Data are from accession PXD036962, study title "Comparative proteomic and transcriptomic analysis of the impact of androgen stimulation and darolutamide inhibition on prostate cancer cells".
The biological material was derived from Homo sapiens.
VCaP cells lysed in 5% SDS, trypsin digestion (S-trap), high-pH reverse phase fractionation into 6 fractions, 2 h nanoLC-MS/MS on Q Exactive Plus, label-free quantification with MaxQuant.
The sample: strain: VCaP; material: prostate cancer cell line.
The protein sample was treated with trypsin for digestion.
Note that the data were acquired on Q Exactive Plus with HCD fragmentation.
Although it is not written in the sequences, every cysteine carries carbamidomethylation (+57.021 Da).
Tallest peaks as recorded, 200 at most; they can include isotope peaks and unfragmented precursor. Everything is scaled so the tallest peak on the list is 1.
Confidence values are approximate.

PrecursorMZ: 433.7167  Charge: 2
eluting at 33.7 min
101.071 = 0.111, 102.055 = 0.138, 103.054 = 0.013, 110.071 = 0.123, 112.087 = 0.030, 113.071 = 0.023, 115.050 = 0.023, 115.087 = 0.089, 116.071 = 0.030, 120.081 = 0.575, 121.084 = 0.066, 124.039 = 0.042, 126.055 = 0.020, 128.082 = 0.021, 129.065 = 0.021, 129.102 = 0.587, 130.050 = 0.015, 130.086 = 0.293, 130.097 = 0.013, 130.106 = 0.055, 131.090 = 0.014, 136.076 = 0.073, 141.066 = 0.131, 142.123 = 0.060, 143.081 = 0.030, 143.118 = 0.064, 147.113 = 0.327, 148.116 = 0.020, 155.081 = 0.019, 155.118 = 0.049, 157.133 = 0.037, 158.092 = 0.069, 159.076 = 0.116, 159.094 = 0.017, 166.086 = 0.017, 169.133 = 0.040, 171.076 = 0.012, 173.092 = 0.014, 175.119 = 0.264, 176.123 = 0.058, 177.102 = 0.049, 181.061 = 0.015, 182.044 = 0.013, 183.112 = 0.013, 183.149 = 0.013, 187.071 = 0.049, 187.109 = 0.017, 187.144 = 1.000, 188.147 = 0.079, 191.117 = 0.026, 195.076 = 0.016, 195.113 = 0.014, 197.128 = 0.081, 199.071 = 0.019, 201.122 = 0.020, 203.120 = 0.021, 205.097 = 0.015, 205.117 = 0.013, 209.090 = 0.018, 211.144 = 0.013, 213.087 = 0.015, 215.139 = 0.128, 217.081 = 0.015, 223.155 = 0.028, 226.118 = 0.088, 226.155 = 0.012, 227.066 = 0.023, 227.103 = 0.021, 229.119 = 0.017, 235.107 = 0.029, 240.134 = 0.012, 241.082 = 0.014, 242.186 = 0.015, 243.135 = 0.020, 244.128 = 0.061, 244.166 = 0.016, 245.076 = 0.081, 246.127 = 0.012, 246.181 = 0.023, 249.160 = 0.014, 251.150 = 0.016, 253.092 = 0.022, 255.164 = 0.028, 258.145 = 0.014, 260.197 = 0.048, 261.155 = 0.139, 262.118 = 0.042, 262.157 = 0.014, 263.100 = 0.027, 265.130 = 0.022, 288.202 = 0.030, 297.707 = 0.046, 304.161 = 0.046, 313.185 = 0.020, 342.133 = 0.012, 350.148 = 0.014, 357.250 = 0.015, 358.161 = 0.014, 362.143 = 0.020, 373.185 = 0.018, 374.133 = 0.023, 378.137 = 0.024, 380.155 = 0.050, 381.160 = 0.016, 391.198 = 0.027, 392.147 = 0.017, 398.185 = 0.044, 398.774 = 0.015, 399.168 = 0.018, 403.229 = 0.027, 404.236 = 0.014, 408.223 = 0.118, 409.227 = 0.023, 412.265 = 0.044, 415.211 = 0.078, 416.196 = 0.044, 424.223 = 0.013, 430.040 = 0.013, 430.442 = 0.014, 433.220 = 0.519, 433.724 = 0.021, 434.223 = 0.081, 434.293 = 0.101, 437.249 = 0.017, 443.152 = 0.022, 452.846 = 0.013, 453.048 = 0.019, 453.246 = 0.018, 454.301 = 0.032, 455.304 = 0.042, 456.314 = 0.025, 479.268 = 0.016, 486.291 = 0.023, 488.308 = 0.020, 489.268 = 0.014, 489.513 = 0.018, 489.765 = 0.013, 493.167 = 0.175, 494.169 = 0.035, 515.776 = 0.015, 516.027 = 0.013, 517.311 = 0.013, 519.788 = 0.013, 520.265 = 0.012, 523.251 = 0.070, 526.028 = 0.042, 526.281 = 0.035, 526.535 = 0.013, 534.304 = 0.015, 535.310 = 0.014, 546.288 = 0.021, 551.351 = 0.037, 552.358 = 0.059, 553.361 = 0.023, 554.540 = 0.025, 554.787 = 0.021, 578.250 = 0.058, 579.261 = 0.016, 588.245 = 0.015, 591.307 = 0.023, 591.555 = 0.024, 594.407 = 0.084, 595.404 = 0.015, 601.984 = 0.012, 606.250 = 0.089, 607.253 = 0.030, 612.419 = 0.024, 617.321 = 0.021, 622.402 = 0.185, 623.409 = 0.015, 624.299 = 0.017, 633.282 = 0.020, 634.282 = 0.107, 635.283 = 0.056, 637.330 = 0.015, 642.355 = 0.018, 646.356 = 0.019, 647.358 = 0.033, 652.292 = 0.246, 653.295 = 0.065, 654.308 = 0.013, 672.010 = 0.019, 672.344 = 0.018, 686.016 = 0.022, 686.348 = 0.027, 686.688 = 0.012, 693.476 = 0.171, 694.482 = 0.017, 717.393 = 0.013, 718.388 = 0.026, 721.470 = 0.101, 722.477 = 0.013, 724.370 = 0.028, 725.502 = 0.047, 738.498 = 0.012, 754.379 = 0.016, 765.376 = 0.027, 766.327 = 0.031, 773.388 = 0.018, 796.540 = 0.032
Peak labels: 102.055 is E immonium; 120.081 is F immonium; 121.084 is F immonium isotope; 129.102 is y1-H2O; 130.086 is y1-NH3; 131.090 is y1-NH3 isotope; 147.113 is y1; 148.116 is y1 isotope; 187.144 is a2; 188.147 is a2 isotope; 197.128 is b2-H2O; 215.139 is b2; 244.128 is y2-NH3; 261.155 is y2; 262.157 is y2 isotope; 358.161 is internal IED; 374.133 is internal EDF-H2O; 391.198 is y3-NH3; 392.147 is internal EDF; 408.223 is y3; 409.227 is y3 isotope; 523.251 is y4; 634.282 is y5-H2O; 635.283 is y5-H2O isotope; 652.292 is y5; 653.295 is y5 isotope; 765.376 is y6
Candidate: TIEDFNK
Assignment confidence: 99%
Modified residues: none | Monoisotopic mass: 865.4181 Da | Cleavages seen: 6 of 6 | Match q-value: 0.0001 | Protein match: PHD finger protein 23 (PHF23, Q9BUL5) | Residues: 30-36 | Precursor neutral mass: 865.419 Da